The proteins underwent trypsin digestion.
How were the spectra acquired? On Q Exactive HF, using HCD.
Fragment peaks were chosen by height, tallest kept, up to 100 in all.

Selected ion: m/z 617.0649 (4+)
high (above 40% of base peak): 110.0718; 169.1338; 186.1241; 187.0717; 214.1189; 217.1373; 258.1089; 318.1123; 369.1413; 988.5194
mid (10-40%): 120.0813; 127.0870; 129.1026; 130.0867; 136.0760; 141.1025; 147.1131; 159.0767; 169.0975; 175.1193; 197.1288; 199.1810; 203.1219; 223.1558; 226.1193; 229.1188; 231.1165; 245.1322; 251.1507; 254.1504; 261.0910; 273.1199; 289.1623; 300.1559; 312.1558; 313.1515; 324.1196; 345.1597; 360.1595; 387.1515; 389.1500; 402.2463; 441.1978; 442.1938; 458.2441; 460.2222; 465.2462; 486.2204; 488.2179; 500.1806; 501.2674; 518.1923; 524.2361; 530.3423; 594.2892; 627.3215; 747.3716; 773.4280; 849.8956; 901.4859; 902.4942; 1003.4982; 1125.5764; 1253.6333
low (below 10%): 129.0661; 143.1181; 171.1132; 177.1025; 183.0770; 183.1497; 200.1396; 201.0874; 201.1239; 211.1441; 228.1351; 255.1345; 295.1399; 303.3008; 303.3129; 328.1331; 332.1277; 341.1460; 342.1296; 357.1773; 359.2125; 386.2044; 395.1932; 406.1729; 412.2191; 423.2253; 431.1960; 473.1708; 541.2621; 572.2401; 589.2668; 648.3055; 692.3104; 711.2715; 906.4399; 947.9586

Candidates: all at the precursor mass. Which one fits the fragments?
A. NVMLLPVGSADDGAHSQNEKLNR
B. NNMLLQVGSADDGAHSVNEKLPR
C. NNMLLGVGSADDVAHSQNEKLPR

Answer A: NVMLLPVGSADDGAHSQNEKLNR. The b and y ions that match come to 15 for A, 2 for B and 3 for C.

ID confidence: secure
Peak assignments: 186.1241: a(2), 214.1189: b(2), 110.0718: imm(H), 988.5194: y(8), 345.1597: b(3), 175.1193: y(1), 849.8956: y(16)++, 1125.5764: y(9), 530.3423: y(4), 402.2463: y(3), 627.3215: y(11)++, 458.2441: b(4), 773.4280: y(6), 254.1504: int. PVG, 1253.6333: y(11), 901.4859: y(7), 289.1623: y(2), 328.1331: b(3)-NH3, 412.2191: int. PVGSA, 947.9586: y(18)++